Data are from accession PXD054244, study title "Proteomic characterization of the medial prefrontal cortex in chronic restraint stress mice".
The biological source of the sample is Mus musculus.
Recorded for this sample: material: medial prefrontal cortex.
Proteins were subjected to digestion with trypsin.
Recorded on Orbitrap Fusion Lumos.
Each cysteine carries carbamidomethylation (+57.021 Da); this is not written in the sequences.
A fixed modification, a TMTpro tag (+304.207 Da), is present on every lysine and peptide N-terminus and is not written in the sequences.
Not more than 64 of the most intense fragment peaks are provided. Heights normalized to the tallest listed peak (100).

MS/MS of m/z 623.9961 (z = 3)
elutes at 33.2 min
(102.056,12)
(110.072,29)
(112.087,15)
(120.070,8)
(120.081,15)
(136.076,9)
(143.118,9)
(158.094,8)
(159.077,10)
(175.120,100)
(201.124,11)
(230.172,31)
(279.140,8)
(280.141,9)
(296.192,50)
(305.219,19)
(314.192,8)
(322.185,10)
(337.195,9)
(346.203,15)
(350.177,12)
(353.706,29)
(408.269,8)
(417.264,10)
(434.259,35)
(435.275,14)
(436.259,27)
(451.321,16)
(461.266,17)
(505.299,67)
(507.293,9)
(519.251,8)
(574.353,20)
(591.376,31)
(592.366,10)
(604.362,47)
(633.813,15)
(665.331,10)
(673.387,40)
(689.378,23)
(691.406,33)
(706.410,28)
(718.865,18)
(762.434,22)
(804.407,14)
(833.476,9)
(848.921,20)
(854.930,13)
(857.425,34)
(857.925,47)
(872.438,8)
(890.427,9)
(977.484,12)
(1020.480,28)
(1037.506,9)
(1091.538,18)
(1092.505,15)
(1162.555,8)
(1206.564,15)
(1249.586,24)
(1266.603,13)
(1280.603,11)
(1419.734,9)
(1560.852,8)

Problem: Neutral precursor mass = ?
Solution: 1868.966 Da, where the mass equals 3 times (m/z − 1.00728).

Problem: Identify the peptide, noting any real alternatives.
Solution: EAVSAASEDDIFRR (very high)

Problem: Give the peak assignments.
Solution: y(1) = 175.120, b(2) = 505.299, y(4)^2+ = 296.192, b(3) = 604.362, b(4)-H2O = 673.387, b(1) = 434.259, b(4) = 691.406, y(4) = 591.376, y(5)^2+ = 353.706, y(8)-NH3 = 1020.480, y(5) = 706.410, y(11)-NH3 = 1249.586, y(5)-NH3 = 689.378, b(5) = 762.434, y(4)-NH3 = 574.353, tag ion = 305.219, y(13)^2+ = 718.865, y(3)-NH3 = 461.266, immonium R-NH3 = 112.087, y(11)^2+ = 633.813, immonium F = 120.081, y(6)-NH3 = 804.407, y(11) = 1266.603, immonium E = 102.056, internal-IFR = 417.264, internal-SA = 159.077, b(6) = 833.476, y(8) = 1037.506, y(10)-NH3 = 1162.555, y(8)^2+ = 519.251, y(2)-NH3 = 314.192, y(1)-NH3 = 158.094